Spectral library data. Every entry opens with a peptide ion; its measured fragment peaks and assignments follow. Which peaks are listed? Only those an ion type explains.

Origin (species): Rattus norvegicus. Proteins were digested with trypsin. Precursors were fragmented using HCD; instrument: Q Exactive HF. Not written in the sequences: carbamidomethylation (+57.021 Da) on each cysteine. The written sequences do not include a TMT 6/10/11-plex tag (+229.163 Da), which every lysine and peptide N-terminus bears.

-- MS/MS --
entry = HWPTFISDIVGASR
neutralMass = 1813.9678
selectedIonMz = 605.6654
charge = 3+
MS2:
110.07 : 37.0% [Imm-H]
120.08 : 100.0% [Imm-F]
159.09 : 39.8% [Imm-W]
175.12 : 27.1% [y1]
230.17 : 78.1% [cleaved tag]
367.20 : 40.1% [b4-18^2]
367.23 : 30.9% [b1]
376.21 : 30.5% [b4^2]
390.21 : 49.4% [y4]
440.74 : 19.4% [b5-18^2]
449.74 : 16.6% [b5^2]
489.28 : 56.3% [y5]
553.31 : 73.8% [b2]
602.37 : 41.6% [y6]
607.32 : 20.3% [b8^2]
717.39 : 32.3% [y7]
733.39 : 15.2% [b4-18]
751.41 : 17.6% [b4]
804.42 : 92.2% [y8]
898.48 : 26.9% [b5]
917.51 : 25.6% [y9]
1064.58 : 17.6% [y10]
ID confidence: near certain, 99%

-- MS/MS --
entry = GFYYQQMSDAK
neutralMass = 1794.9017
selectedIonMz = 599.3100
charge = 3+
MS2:
101.07 : 9.7% [Imm-Q]
104.05 : 4.1% [Imm-M]
136.08 : 35.9% [Imm-Y]
230.17 : 100.0% [cleaved tag]
376.28 : 47.8% [y1]
434.26 : 5.8% [b2]
447.31 : 33.1% [y2]
545.31 : 3.4% [y3-17]
562.34 : 7.9% [y3]
597.33 : 27.2% [b3]
649.37 : 19.7% [y4]
760.39 : 13.1% [b4]
780.41 : 5.8% [y5]
888.45 : 6.4% [b5]
1016.50 : 4.0% [b6]
ID confidence: near certain, 99%

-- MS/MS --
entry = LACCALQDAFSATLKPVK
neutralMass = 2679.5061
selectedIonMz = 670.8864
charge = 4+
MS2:
101.07 : 16.8% [Imm-Q]
120.08 : 91.6% [Imm-F]
230.17 : 45.9% [cleaved tag]
343.25 : 10.3% [b1]
376.28 : 100.0% [y1]
465.33 : 13.6% [y4^2]
507.32 : 34.0% [y10^3]
521.87 : 11.9% [y5^2]
572.40 : 77.0% [y3]
607.92 : 18.8% [y7^2]
651.43 : 34.5% [y8^2]
724.97 : 28.7% [y9^2]
734.35 : 20.1% [b4]
760.50 : 14.4% [y10^2]
805.38 : 54.0% [b5]
818.00 : 23.1% [y11^2]
882.03 : 12.4% [y12^2]
918.47 : 34.5% [b6]
ID confidence: near certain, 99%

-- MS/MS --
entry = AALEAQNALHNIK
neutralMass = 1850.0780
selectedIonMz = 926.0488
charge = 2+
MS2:
110.07 : 18.3% [Imm-H]
230.17 : 78.3% [cleaved tag]
301.21 : 28.3% [b1]
372.24 : 35.5% [b2]
376.28 : 100.0% [y1]
485.33 : 35.1% [b3]
489.36 : 34.3% [y2]
603.41 : 54.0% [y3]
614.37 : 57.6% [b4]
624.85 : 13.0% [b10^2]
681.88 : 18.8% [b11^2]
685.41 : 27.5% [b5]
738.41 : 16.8% [b12^2]
740.46 : 70.9% [y4]
775.95 : 10.3% [y12^2]
813.46 : 31.4% [b6]
853.56 : 20.9% [y5]
917.04 : 28.5% [p-18^2]
917.53 : 92.9% [p-17^2]
998.55 : 36.4% [b8]
1038.64 : 26.2% [y7]
1111.63 : 44.5% [b9]
1166.68 : 12.4% [y8]
1237.72 : 31.2% [y9]
1248.70 : 27.0% [b10]
1362.75 : 21.2% [b11]
1366.76 : 15.6% [y10]
1475.81 : 21.3% [b12]
1479.83 : 9.3% [y11]
ID confidence: near certain, 99%

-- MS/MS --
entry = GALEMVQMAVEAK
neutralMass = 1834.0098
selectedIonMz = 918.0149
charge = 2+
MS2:
102.05 : 27.5% [Imm-E]
230.17 : 100.0% [cleaved tag]
243.13 : 12.5% [LE internal]
330.23 : 12.1% [a2]
358.23 : 31.7% [b2]
376.28 : 73.4% [y1]
447.31 : 65.2% [y2]
471.31 : 24.1% [b3]
576.36 : 42.4% [y3]
600.36 : 49.8% [b4]
675.43 : 20.4% [y4]
731.40 : 43.3% [b5]
746.46 : 31.2% [y5]
830.46 : 39.3% [b6]
877.50 : 25.3% [y6]
909.01 : 13.4% [p-18^2]
909.51 : 30.5% [p-17^2]
958.53 : 36.2% [b7]
987.54 : 14.6% [y7-18]
1005.56 : 30.8% [y7]
1089.57 : 24.9% [b8]
1104.64 : 17.5% [y8]
1160.60 : 18.6% [b9]
1235.67 : 19.1% [y9]
1259.67 : 14.4% [b10]
1388.71 : 17.9% [b11]
ID confidence: near certain, 99%